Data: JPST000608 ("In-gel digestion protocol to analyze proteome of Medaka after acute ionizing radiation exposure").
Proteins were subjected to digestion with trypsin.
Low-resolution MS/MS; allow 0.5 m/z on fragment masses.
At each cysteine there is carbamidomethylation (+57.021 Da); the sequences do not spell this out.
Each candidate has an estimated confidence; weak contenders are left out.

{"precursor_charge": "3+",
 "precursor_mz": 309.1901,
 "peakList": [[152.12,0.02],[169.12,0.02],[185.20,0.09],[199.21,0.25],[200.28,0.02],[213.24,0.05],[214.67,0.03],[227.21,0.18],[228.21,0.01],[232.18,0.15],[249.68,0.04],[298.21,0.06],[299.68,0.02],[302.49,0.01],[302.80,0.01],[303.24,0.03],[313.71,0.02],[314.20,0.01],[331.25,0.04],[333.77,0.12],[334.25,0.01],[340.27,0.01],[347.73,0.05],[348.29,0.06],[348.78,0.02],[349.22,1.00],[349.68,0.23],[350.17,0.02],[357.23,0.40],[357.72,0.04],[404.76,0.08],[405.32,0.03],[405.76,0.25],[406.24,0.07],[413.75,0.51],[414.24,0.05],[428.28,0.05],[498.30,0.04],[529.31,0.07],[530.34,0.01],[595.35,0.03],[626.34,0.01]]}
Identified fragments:
- y2, 232.18
- y3, 331.25
- y4, 428.28
- y4²⁺, 214.67
- y6²⁺, 357.23
- y7²⁺, 413.75
- b2, 213.24
- b4, 498.30
- b4²⁺, 249.68
- b5, 595.35
- b5²⁺, 298.21
- b6²⁺, 347.73
- y7-H2O²⁺, 404.76
- a2 or b3²⁺, 185.20
Top candidate: VLREPVGR
Conf.: 0.99
Modifications: none; Formula: C40H72N14O11; Calculated mass: 924.5505 Da; Precursor mass error: -2.2 ppm; Backbone bonds with an ion: 5 of 7; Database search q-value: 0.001